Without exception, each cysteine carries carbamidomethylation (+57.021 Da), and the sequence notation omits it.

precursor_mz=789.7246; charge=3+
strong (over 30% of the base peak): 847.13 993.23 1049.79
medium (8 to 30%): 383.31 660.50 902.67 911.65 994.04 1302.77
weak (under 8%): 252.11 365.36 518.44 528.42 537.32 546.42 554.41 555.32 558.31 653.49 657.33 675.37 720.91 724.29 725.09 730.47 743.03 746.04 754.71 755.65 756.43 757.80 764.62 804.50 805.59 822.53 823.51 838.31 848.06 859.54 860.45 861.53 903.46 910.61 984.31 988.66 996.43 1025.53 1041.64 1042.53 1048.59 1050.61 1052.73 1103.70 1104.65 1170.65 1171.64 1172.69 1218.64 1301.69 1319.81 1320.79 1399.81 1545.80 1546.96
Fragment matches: 365.36 b(3)-H2O+, 383.31 b(3)+, 528.42 b(4)-H2O+, 546.42 b(4)+, 660.50 y(11)++, 675.37 b(5)+, 730.47 y(6)+, 804.50 b(6)-H2O+, 805.59 b(6)-H2O+ 13C, 822.53 b(6)+, 847.13 y(14)++, 859.54 y(7)+, 902.67 y(15)-H2O++ or b(7)-NH3+, 911.65 y(15)++, 988.66 y(8)+, 993.23 y(16)++, 1048.59 b(8)+, 1049.79 y(17)++, 1103.70 y(9)+, 1104.65 y(9)+ 13C, 1218.64 y(10)+, 1302.77 y(11)-NH3+, 1319.81 y(11)+, 1320.79 y(11)+ 13C, 1545.80 y(13)+, 1546.96 y(13)+ 13C
Rank 1: (fo)-IKIYEFPETDDEEENKLVK
Estimated probability: 70%
Also possible: IK(fo)IYEFPETDDEEENKLVK - 15%
The fragments leave the site open.
Neutral mass: 2366.152 Da

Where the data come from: In terms of species, the sample is from Rattus norvegicus. Protease for the digest: trypsin. Measurements were performed with LTQ Orbitrap Elite as the instrument. Fragment m/z values are accurate only to about 0.5.